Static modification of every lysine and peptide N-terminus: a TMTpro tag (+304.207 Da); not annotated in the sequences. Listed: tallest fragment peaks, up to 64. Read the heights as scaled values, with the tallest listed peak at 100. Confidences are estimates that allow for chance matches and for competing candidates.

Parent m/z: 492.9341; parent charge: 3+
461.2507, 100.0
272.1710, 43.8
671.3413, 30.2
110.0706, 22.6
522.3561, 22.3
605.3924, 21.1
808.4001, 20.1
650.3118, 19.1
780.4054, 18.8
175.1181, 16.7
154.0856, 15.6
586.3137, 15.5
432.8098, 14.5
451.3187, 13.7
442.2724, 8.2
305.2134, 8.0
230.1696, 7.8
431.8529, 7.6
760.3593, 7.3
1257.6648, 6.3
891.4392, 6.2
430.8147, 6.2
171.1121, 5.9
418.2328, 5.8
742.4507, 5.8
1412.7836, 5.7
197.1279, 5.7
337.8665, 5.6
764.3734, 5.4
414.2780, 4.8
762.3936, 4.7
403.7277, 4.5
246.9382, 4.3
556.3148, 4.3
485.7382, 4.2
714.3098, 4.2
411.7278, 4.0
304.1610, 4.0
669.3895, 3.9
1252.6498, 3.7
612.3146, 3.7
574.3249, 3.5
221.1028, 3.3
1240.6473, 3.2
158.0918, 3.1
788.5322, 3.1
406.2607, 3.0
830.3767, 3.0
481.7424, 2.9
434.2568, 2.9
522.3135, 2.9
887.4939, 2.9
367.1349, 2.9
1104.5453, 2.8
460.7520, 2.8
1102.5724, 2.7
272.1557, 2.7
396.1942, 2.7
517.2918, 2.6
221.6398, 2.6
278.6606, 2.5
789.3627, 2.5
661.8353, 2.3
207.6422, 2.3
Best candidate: HNN[Deamidated]HM[Oxidation]AK (98%)
PTMs: deamidation on N3 and oxidation on M5
Precursor neutral mass: 1475.780 Da
Residues whose order the peaks leave open: none
Fragment matches:
ion	m/z
b(3)	671.3413
immonium H	110.0706
y(2)	522.3561
y(3)-CH4SO	605.3924
b(4)	808.4001
a(4)	780.4054
y(1)	451.3187
b(1)	442.2724
cleaved tag	305.2134
b(5)-CH4SO	891.4392
y(4)-CH4SO	742.4507
a(1)	414.2780
y(4)^2+	403.7277
b(2)	556.3148
y(3)	669.3895
internal NN[Deamidated]H	367.1349
b(4)-NH3^2+	396.1942
b(1)^2+	221.6398
b(2)^2+	278.6606

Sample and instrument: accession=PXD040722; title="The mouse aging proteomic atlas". Species: Mus musculus. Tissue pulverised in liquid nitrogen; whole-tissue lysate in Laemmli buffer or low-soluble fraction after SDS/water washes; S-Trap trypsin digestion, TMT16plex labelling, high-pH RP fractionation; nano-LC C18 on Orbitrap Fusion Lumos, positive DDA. Sample conditions: strain: C57BL/6J; genotype: wild type; mixed in run: ages 6, 15, 24 and 30 months. enzyme=trypsin. Mass spectrometer used: Orbitrap Fusion Lumos.